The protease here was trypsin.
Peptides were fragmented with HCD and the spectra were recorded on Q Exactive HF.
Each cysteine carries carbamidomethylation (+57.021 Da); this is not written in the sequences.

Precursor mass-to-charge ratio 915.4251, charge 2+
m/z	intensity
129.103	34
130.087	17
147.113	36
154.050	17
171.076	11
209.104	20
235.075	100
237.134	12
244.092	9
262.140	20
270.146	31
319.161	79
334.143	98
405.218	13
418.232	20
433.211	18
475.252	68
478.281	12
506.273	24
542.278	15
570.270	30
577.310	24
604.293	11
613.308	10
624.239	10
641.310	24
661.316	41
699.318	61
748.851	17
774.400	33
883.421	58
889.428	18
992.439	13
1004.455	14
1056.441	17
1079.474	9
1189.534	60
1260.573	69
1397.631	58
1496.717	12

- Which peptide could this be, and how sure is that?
  SM[+15.9949]VVHAGQDDLGEGVGDK (confidence 0.99)

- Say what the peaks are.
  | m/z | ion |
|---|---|
| 129.103 | y1-H2O |
| 130.087 | y1-NH3 |
| 147.113 | y1 |
| 171.076 | b2-CH4SO |
| 209.104 | int. HA |
| 235.075 | b2 |
| 237.134 | int. VH |
| 244.092 | int. QD |
| 262.140 | y2 |
| 270.146 | b3-CH4SO |
| 319.161 | y3 |
| 334.143 | b3 |
| 405.218 | a4 |
| 418.232 | y4 |
| 433.211 | b4 |
| 475.252 | y5 |
| 506.273 | b5-CH4SO |
| 542.278 | a5 |
| 570.270 | b5 |
| 577.310 | b6-CH4SO |
| 604.293 | y6 |
| 641.310 | b6 |
| 661.316 | y7 |
| 699.318 | y14++ |
| 748.851 | y15++ |
| 774.400 | y8 |
| 883.421 | prec-CH4SO++ |
| 889.428 | y9 |
| 992.439 | b10-CH4SO |
| 1004.455 | y10 |
| 1056.441 | b10 |
| 1189.534 | y12 |
| 1260.573 | y13 |
| 1397.631 | y14 |